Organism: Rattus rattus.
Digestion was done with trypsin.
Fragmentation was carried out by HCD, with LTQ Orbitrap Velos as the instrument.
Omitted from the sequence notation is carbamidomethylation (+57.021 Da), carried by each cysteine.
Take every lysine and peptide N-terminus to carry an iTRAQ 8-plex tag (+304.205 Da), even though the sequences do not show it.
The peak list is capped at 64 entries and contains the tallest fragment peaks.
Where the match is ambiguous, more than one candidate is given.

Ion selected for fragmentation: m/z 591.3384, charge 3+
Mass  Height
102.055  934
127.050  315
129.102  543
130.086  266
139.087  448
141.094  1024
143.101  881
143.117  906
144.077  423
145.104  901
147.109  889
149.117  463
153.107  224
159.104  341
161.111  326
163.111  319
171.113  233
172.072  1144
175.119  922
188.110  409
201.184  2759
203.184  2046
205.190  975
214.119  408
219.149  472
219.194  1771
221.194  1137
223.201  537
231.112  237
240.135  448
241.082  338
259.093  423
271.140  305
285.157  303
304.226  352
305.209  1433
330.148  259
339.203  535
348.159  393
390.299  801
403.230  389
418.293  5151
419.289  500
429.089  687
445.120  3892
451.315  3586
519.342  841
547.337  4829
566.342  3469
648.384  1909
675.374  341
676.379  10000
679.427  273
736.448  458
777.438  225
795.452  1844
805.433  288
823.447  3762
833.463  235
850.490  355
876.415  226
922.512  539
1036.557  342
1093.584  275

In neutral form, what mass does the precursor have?
Subtract 1.00728 from the m/z and multiply the result by 3: 1770.993 Da.

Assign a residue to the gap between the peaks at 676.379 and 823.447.
The gap equals 147.068 and corresponds to phenylalanine (F), which has a residue mass of 147.068.

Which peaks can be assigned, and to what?
| m/z | ion |
|---|---|
| 451.32 | y1 |
| 566.34 | y2 |
| 679.43 | y3 |
| 736.45 | y4 |
| 850.49 | y5 |
| 418.29 | b1 |
| 547.34 | b2 |
| 676.38 | b3 |
| 823.45 | b4 |
| 922.51 | b5 |
| 1036.56 | b6 |
| 1093.58 | b7 |
| 833.46 | y5-NH3 |
| 805.43 | b4-H2O |
| 390.30 | a1 |
| 519.34 | a2 |
| 648.38 | a3 |
| 795.45 | a4 |
| 143.12 | int. GL-CO |
| 144.08 | int. NG-CO |
| 171.11 | int. GL |
| 172.07 | int. NG |
| 214.12 | int. VN |
| 241.08 | int. EE-H2O |
| 259.09 | int. EE |
| 271.14 | int. VNG |
| 285.16 | int. NGL |
| 102.06 | immonium E |
| 305.21 | cleaved tag |
| 419.29 | b1 M+1 |

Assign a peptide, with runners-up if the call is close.
1) LEEFVNGLDK | 99%

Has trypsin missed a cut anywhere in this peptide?
None.